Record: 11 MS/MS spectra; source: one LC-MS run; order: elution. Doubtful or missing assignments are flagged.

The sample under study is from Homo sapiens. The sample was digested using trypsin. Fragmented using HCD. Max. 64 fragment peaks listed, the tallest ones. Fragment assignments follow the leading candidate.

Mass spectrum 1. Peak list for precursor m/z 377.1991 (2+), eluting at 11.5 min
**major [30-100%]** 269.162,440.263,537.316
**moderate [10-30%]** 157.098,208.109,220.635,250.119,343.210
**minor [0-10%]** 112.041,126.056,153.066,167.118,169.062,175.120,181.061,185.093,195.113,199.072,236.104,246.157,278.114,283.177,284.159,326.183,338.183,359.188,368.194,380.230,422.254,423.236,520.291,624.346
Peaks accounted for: y1 at 175.120; y2 at 246.157; y3 at 343.210; y4 at 440.263; y4^2 at 220.635; y5 at 537.316; y5^2 at 269.162; y6 at 624.346; y3-NH3 at 326.183; y4-H2O at 422.254; y4-NH3 at 423.236; y5-NH3 at 520.291; b2-H2O at 199.072; precursor-H2O^2 at 368.194; internal SP-CO at 157.098; internal PP-CO at 167.118; internal SP at 185.093; internal PP at 195.113
Assignment: [Acetyl]-SSPPPAR
Confidence: very high
PTMs: acetylation on the N-terminus
Calculated monoisotopic mass: 752.3817 Da
Mass error: +2.6 ppm
Residues whose order the peaks leave open: none

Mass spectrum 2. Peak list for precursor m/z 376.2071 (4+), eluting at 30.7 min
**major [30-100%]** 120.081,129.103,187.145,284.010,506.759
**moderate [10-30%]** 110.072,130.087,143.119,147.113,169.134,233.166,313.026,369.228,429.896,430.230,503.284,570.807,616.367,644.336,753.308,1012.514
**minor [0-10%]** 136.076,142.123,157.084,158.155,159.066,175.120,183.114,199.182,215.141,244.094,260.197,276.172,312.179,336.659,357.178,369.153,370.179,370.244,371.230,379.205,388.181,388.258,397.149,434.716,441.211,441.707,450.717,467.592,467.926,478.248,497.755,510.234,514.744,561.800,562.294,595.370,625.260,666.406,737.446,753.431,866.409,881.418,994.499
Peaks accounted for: y1 at 147.113; y2 at 260.197; y3 at 388.258; y4 at 503.284; y5 at 616.367; y6 at 753.431; y8^2 at 478.248; y9 at 1012.514; y9^2 at 506.759; y10^2 at 570.807; y11^2 at 644.336; y11^3 at 429.896; y12^3 at 467.592; b2 at 215.141; y1-H2O at 129.103; y1-NH3 at 130.087; y3-H2O at 370.244; y3-NH3 at 371.230; y9-H2O at 994.499; y9-H2O^2 at 497.755; y10-H2O^2 at 561.800; y10-NH3^2 at 562.294; b8-H2O^2 at 434.716; a2 at 187.145; internal DQ at 244.094; internal FK at 276.172; internal LDQ at 357.178; internal KGSD at 388.181; internal GSDH at 397.149; immonium H at 110.072; immonium F at 120.081; y11^3+i at 430.230; y12^3+i at 467.926
Assignment: TLFKGSDHLDQLK
Confidence: very high
PTMs: none
Calculated monoisotopic mass: 1500.7936 Da
Mass error: +3.8 ppm
Residues whose order the peaks leave open: S6-D7

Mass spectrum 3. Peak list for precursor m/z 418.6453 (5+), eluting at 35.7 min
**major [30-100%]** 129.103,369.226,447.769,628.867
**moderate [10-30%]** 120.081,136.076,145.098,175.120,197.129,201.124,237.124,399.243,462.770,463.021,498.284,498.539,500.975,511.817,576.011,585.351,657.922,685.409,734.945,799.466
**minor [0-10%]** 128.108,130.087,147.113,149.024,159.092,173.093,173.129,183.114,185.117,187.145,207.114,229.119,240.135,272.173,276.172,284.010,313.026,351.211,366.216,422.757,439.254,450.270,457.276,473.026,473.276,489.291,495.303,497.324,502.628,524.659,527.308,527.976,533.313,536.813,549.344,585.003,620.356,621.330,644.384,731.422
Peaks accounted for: y1 at 175.120; y7^2 at 399.243; y8^2 at 447.769; y9^2 at 511.817; y10^2 at 585.351; y11^2 at 628.867; y12^2 at 685.409; y12^3 at 457.276; y13^2 at 734.945; y14^2 at 799.466; y14^3 at 533.313; y15^3 at 576.011; b2 at 201.124; b5 at 621.330; y8-NH3^2 at 439.254; y11-NH3^2 at 620.356; b2-H2O at 183.114; a2 at 173.129; internal EV at 229.119; internal FK at 276.172; internal PRQL at 495.303; immonium F at 120.081; immonium Y at 136.076
Assignment: VTYKEVLSFKPPRQLGAR
Confidence: very high
PTMs: none
Calculated monoisotopic mass: 2088.1844 Da
Mass error: +2.7 ppm
Residues whose order the peaks leave open: V1-T2, P12-A17

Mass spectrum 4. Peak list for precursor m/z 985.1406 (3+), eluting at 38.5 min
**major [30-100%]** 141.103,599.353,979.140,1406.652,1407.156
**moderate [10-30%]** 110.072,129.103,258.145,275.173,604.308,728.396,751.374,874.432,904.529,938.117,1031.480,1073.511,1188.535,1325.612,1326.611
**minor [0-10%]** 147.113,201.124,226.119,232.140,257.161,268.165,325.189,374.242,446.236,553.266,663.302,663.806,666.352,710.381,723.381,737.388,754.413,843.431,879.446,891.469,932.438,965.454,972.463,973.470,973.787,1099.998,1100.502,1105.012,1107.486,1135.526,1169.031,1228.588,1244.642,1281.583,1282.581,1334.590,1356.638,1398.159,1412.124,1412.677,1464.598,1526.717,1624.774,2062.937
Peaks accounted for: y1 at 147.113; y2 at 275.173; y3 at 374.242; y5 at 599.353; y6 at 728.396; y7 at 843.431; y8 at 972.463; y9 at 1073.511; y10 at 1188.535; y11 at 1325.612; y11^2 at 663.302; y17^2 at 1031.480; y18^2 at 1099.998; y19^2 at 1135.526; y25^2 at 1406.652; y25^3 at 938.117; y1-H2O at 129.103; y2-H2O at 257.161; y2-NH3 at 258.145; y6-H2O at 710.381; y25-NH3^2 at 1398.159; b6-H2O at 553.266; b7-H2O at 666.352; b8-H2O at 737.388; b9-H2O at 874.432; b21-H2O^2 at 1169.031; b23-H2O^2 at 1281.583; precursor-H2O^3 at 979.140; internal SL at 201.124; internal PQ at 226.119; internal PQV at 325.189; immonium H at 110.072; y11^2+i at 663.806; y18^2+i at 1100.502; y11+i at 1326.611; y25^2+i at 1407.156
Assignment: [Acetyl]-VTAGEALAHPYFESLHDTEDEPQVQK
Confidence: high
PTMs: acetylation on the N-terminus
Calculated monoisotopic mass: 2952.3777 Da
Mass error: +7.5 ppm
Residues whose order the peaks leave open: T2-L7, P10-L15, P22-Q23

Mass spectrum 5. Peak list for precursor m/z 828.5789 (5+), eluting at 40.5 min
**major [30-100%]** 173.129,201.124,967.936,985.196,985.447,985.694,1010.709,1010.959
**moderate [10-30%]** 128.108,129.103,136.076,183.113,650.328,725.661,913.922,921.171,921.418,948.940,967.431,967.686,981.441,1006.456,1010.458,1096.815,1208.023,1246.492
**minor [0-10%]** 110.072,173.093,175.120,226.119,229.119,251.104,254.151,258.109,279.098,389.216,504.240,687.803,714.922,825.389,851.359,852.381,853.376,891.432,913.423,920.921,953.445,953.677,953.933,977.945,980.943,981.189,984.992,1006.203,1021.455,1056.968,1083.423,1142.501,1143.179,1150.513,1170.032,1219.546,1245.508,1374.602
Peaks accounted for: y1 at 175.120; y3 at 389.216; y4 at 504.240; y7 at 853.376; y9 at 1083.423; y10 at 1246.492; y11 at 1374.602; y11^2 at 687.803; y15^2 at 913.922; b2 at 201.124; y19-NH3^2 at 1142.501; b2-H2O at 183.113; b3-H2O at 254.151; a2 at 173.129; internal AGE at 258.109; immonium H at 110.072; immonium Y at 136.076
Assignment: VTAGEALAHPYFESLHDTEDEPQVQKYDDSFDDVDR
Confidence: high
PTMs: none
Calculated monoisotopic mass: 4137.8352 Da
Mass error: +5.5 ppm
Residues whose order the peaks leave open: V1-T2, A3-E21, P22-Q25, S30-D32, V34-D35

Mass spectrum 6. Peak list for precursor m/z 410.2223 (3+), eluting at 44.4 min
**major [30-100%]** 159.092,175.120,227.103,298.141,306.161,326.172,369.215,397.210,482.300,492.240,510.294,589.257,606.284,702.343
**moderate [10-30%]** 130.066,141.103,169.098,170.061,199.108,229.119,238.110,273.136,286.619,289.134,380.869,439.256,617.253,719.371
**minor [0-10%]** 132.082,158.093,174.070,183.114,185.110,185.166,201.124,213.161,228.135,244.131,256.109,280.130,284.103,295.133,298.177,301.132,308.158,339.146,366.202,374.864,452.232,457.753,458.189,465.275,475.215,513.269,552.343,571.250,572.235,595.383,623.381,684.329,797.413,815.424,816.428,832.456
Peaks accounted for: y1 at 175.120; y2 at 306.161; y3 at 492.240; y4 at 606.284; y5 at 719.371; y6 at 832.456; b2 at 169.098; b3 at 298.141; b4 at 397.210; b5 at 510.294; b6 at 623.381; y1-NH3 at 158.093; y2-NH3 at 289.134; y3-NH3 at 475.215; y3-NH3^2 at 238.110; y4-NH3 at 589.257; y4-NH3^2 at 295.133; y5-NH3 at 702.343; y6-NH3 at 815.424; y7-NH3^2 at 457.753; b3-H2O at 280.130; a2 at 141.103; a4 at 369.215; a5 at 482.300; a6 at 595.383; internal VI-CO at 185.166; internal PE-CO at 199.108; internal EV-CO at 201.124; internal VI at 213.161; internal PE at 227.103; internal LN at 228.135; internal EV at 229.119; internal NW-CO at 273.136; internal NW at 301.132; internal PEV at 326.172; internal PEVI at 439.256; internal PEVIL at 552.343; immonium W at 159.092
Assignment: APEVILNWMR
Confidence: very high
PTMs: none
Calculated monoisotopic mass: 1227.6434 Da
Mass error: +1.3 ppm
Residues whose order the peaks leave open: A1-P2

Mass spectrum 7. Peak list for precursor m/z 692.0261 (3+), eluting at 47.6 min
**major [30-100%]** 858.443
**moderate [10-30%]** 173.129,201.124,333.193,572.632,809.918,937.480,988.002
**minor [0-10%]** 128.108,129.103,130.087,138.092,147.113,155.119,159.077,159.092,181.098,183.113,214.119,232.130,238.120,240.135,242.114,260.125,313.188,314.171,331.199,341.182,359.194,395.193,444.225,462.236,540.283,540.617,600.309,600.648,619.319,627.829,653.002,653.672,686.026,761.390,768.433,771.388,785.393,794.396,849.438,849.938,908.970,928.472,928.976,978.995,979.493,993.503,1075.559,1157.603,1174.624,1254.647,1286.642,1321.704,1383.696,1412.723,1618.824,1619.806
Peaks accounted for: y1 at 147.113; y9 at 1075.559; y10 at 1174.624; y11 at 1321.704; y13^2 at 761.390; y14 at 1618.824; y14^2 at 809.918; y15^2 at 858.443; y16^2 at 908.970; y17^2 at 937.480; y18^2 at 988.002; b2 at 201.124; b4 at 359.194; b17^2 at 928.976; y1-H2O at 129.103; y1-NH3 at 130.087; y10-NH3 at 1157.603; y15-H2O^2 at 849.438; y15-NH3^2 at 849.938; y17-H2O^2 at 928.472; y18-H2O^2 at 978.995; y18-NH3^2 at 979.493; b2-H2O at 183.113; b3-H2O at 240.135; b4-H2O at 341.182; a2 at 173.129; a4 at 331.199; precursor-H2O^3 at 686.026; internal TG at 159.077; internal TGT-H2O at 242.114; internal TGT at 260.125
Assignment: VTGTPPAEFVQRLQ[Deamidated]SDEAK
Confidence: low
Alternatives: VTGTPPAEFVQ[Deamidated]RLQSDEAK, low

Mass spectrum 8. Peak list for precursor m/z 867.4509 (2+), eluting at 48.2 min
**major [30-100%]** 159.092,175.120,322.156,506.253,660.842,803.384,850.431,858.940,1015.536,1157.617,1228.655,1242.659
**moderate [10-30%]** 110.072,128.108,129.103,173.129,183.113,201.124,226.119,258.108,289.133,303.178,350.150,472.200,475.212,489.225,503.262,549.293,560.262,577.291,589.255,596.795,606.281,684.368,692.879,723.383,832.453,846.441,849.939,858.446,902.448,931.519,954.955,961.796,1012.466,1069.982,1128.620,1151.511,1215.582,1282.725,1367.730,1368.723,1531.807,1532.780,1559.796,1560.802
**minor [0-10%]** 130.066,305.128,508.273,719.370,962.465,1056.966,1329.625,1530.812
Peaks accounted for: y1 at 175.120; y4 at 606.281; y5 at 719.370; y6 at 832.453; y7 at 931.519; y9 at 1157.617; y10 at 1228.655; y11^2 at 692.879; b2 at 350.150; b3 at 506.253; b4 at 577.291; b6 at 803.384; b7 at 902.448; b8 at 1015.536; b8^2 at 508.273; b9 at 1128.620; b10 at 1242.659; b12 at 1559.796; y2-NH3 at 289.133; y3-NH3 at 475.212; y4-NH3 at 589.255; y11-NH3 at 1367.730; y11-NH3^2 at 684.368; b3-NH3 at 489.225; b4-NH3 at 560.262; a2 at 322.156; a4 at 549.293; precursor-H2O^2 at 858.446; precursor-NH3^2 at 858.940; immonium W at 159.092; y11-NH3+i at 1368.723; b12+i at 1560.802
Assignment: WYRAPEVILNWMR
Confidence: very high
PTMs: none
Calculated monoisotopic mass: 1732.8872 Da
Mass error: +0.0 ppm
Residues whose order the peaks leave open: W1-Y2, P5-E6, W11-M12

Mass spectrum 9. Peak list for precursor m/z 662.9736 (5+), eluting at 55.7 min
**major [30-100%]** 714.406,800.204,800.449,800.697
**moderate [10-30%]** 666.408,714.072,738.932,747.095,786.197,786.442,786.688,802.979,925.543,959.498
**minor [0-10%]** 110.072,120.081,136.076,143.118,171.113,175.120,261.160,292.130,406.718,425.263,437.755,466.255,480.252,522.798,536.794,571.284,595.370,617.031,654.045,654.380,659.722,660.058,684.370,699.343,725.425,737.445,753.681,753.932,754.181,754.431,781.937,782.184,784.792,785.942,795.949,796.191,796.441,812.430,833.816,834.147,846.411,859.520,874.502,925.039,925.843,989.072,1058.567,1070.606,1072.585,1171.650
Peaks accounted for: y1 at 175.120; y3 at 425.263; y5 at 595.370; y6 at 666.408; y7 at 737.445; y8 at 874.502; y8^2 at 437.755; y13^2 at 738.932; y14^2 at 802.979; y15^2 at 859.520; y16^2 at 925.039; y16^3 at 617.031; y17^2 at 989.072; y17^3 at 659.722; y18^2 at 1070.606; y18^3 at 714.072; y19^3 at 747.095; y20^3 at 784.792; y21^3 at 833.816; b2 at 171.113; b5 at 571.284; b6 at 684.370; b7 at 812.430; b7^2 at 406.718; b8 at 959.498; b8^2 at 480.252; b9 at 1072.585; b9^2 at 536.794; b10 at 1171.650; a2 at 143.118; immonium H at 110.072; immonium F at 120.081; immonium Y at 136.076; y17^3+i at 660.058; y18^3+i at 714.406; y21^3+i at 834.147; y16^2+i at 925.543
Assignment: LGEDRIQFLVYQMLKGLRYIHAAGIIHR
Confidence: very high
PTMs: none
Calculated monoisotopic mass: 3309.8285 Da
Mass error: +0.9 ppm
Residues whose order the peaks leave open: L1-G2, E3-R5, G16-I20, G24-I25, I26-H27

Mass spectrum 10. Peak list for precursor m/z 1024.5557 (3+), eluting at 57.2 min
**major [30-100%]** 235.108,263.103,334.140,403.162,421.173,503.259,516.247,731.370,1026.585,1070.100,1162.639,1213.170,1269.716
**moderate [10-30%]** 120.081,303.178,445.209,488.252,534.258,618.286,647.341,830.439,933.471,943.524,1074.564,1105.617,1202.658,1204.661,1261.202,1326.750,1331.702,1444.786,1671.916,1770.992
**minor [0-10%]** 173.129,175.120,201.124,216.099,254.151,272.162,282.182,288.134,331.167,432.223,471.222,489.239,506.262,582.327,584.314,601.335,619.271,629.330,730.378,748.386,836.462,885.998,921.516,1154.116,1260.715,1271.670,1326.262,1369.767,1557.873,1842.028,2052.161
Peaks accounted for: y1 at 175.120; y2 at 303.178; y3 at 432.223; y4 at 503.259; y5 at 618.286; y6 at 731.370; y7 at 830.439; y8 at 943.524; y9 at 1074.564; y10 at 1202.658; y11 at 1331.702; y12 at 1444.786; y13 at 1557.873; y14 at 1671.916; y14^2 at 836.462; y15 at 1770.992; y15^2 at 885.998; y16 at 1842.028; y16^2 at 921.516; y18 at 2052.161; y18^2 at 1026.585; y19^2 at 1070.100; y20^2 at 1105.617; y21^2 at 1162.639; y22^2 at 1213.170; y23^2 at 1269.716; y25^2 at 1369.767; b2 at 263.103; b3 at 334.140; b4 at 421.173; b5 at 534.258; b6 at 647.341; b7 at 748.386; b9 at 933.471; y21-NH3^2 at 1154.116; y22-NH3^2 at 1204.661; y23-NH3^2 at 1261.202; b4-H2O at 403.162; b5-H2O at 516.247; b6-H2O at 629.330; b7-H2O at 730.378; a2 at 235.108; a5 at 506.262; internal SI-CO at 173.129; internal SI at 201.124; internal TN at 216.099; internal ASI-H2O at 254.151; internal ASI at 272.162; internal PLA at 282.182; immonium F at 120.081
Assignment: DFASILTNASPLAVNLLEKMLVLDAEQR
Confidence: very high
PTMs: none
Calculated monoisotopic mass: 3070.6373 Da
Mass error: +2.6 ppm
Residues whose order the peaks leave open: D1-F2, P11-L12

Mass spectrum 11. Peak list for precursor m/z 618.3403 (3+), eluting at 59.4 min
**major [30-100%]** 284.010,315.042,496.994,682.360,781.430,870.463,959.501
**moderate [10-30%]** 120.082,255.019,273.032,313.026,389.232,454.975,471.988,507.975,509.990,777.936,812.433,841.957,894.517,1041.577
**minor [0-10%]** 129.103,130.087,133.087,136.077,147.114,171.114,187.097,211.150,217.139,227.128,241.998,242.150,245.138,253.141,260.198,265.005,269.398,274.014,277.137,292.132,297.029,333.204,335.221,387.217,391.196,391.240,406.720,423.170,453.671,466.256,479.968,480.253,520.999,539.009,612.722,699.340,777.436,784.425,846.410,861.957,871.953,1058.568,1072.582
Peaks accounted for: y1 at 147.114; y2 at 260.198; y3 at 391.240; y5 at 682.360; y6 at 781.430; y7 at 894.517; y8 at 1041.577; y12^2 at 777.436; y13^2 at 841.957; y14^2 at 870.463; b2 at 171.114; b7 at 812.433; b7^2 at 406.720; b8 at 959.501; b8^2 at 480.253; b9 at 1072.582; y1-H2O at 129.103; y1-NH3 at 130.087; y14-NH3^2 at 861.957; b5-H2O^2 at 277.137; internal IQ at 242.150; internal YQ at 292.132; internal YQM at 423.170; immonium F at 120.082; immonium Y at 136.077
Assignment: LGEDRIQFLVYQMLK
Confidence: very high
PTMs: none
Calculated monoisotopic mass: 1851.9917 Da
Mass error: +4.0 ppm
Residues whose order the peaks leave open: D4-Q7, Y11-Q12